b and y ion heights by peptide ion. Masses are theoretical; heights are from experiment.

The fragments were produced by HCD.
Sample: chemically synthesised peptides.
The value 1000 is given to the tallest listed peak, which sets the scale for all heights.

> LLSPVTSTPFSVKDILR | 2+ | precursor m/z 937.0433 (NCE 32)
175.119; 90 y1
227.175; 159 b2
288.203; 29 y2
314.207; 83 b3
401.287; 143 y3
411.260; 26 b4
489.293; 6 y8²⁺
510.329; 29 b5
516.314; 61 y4
537.819; 107 y9²⁺
588.343; 47 y10²⁺
611.376; 21 b6
631.859; 45 y11²⁺
644.409; 71 y5
682.383; 144 y12²⁺
698.408; 13 b7
731.917; 35 y13²⁺
743.477; 26 y6
780.443; 463 y14²⁺
799.456; 14 b8
823.959; 294 y15²⁺
830.509; 73 y7
880.501; 20 y16²⁺
977.578; 44 y8
1074.631; 1000 y9
1175.678; 216 y10
1262.710; 313 y11
1363.758; 362 y12
1462.826; 85 y13
1472.800; 17 b14
1559.879; 145 y14
1646.911; 64 y15

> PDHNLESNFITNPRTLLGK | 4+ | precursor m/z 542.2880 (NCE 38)
147.113; 1000 y1
159.113; 101 y3²⁺
204.134; 390 y2
213.087; 260 b2
232.598; 117 b4²⁺
289.140; 212 b5²⁺
317.218; 149 y3
350.146; 243 b3
353.661; 144 b6²⁺
392.756; 182 y7²⁺
449.777; 133 y8²⁺
464.189; 520 b4
500.301; 570 y9²⁺
556.843; 201 y10²⁺
577.273; 254 b5
630.377; 310 y11²⁺
784.504; 340 y7
898.547; 261 y8
907.390; 149 b8
999.595; 525 y9

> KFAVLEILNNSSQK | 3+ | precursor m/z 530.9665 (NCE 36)
147.113; 125 y1
225.121; 7 y4²⁺
275.171; 112 y2
276.171; 37 b2
339.164; 6 y6²⁺
344.705; 7 b6²⁺
347.208; 80 b3
362.203; 229 y3
395.706; 10 y7²⁺
446.276; 295 b4
449.235; 259 y4
559.360; 333 b5
563.278; 361 y5
677.321; 1000 y6
688.403; 821 b6
790.405; 495 y7
801.487; 459 b7
903.489; 88 y8
914.571; 29 b8
1028.614; 7 b9
1032.532; 22 y9

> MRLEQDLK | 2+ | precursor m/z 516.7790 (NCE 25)
147.113; 196 y1
260.197; 856 y2
288.149; 19 b2
375.224; 17 y3
387.184; 48 b6²⁺
401.233; 2 b3
443.726; 9 b7²⁺
503.282; 30 y4
530.276; 60 b4
658.334; 26 b5
745.409; 25 y6
773.361; 1000 b6
886.445; 212 b7

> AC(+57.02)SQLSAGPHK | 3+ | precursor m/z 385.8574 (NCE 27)
147.113; 309 y1
232.075; 414 b2
284.172; 108 y2
355.203; 100 y7²⁺
381.224; 185 y3
438.246; 463 y4
447.166; 274 b4
462.749; 513 y9²⁺
509.283; 692 y5
542.764; 276 y10²⁺
560.250; 150 b5
596.315; 1000 y6
709.399; 798 y7

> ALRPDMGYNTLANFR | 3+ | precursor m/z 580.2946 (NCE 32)
175.119; 81 y1
185.128; 30 b2
218.619; 3 y3²⁺
277.158; 6 b5²⁺
310.679; 22 y5²⁺
322.187; 52 y2
341.230; 119 b3
342.679; 7 b6²⁺
361.203; 9 y6²⁺
371.189; 65 b7²⁺
418.225; 4 y7²⁺
436.230; 196 y3
452.721; 48 b8²⁺
507.267; 1000 y4
509.742; 41 b9²⁺
528.267; 4 y9²⁺
553.309; 198 b5
560.266; 103 b10²⁺
616.808; 3 b11²⁺
620.352; 438 y5
684.350; 101 b6
721.399; 236 y6
741.371; 573 b7
777.878; 15 y13²⁺
835.442; 161 y7
904.435; 279 b8
998.505; 8 y8
1018.477; 131 b9
1055.527; 7 y9
1119.525; 49 b10

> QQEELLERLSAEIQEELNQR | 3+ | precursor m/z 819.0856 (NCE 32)
175.119; 156 y1
257.124; 286 b2
303.178; 97 y2
386.167; 73 b3
417.220; 329 y3
458.728; 75 y7²⁺
513.764; 23 b8²⁺
515.270; 68 y8²⁺
530.305; 354 y4
570.306; 46 b9²⁺
628.294; 44 b5
649.341; 49 b11²⁺
659.347; 570 y5
713.862; 112 b12²⁺
788.390; 954 y6
793.418; 286 y13²⁺
857.940; 492 y14²⁺
914.482; 636 y15²⁺
916.448; 917 y7
971.024; 621 y16²⁺
1026.521; 62 b8
1029.532; 328 y8
1035.545; 528 y17²⁺
1100.066; 1000 y18²⁺
1158.575; 133 y9
1164.095; 85 y19²⁺
1229.612; 144 y10
1316.644; 92 y11
1426.717; 53 b12
1429.728; 44 y12

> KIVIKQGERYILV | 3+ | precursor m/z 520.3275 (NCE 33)
118.086; 1000 y1
231.170; 642 y2
242.186; 331 b2
291.721; 22 b5²⁺
341.255; 216 b3
355.750; 29 b6²⁺
454.339; 185 b4
489.274; 14 y8²⁺
526.832; 114 b9²⁺
553.322; 275 y9²⁺
582.434; 92 b5
608.364; 432 b10²⁺
609.864; 146 y10²⁺
659.398; 270 y11²⁺
663.419; 46 y5
664.906; 929 b11²⁺
715.940; 230 y12²⁺
721.448; 382 b12²⁺
792.461; 33 y6
849.483; 314 y7
977.541; 231 y8
1105.636; 94 y9
1218.720; 20 y10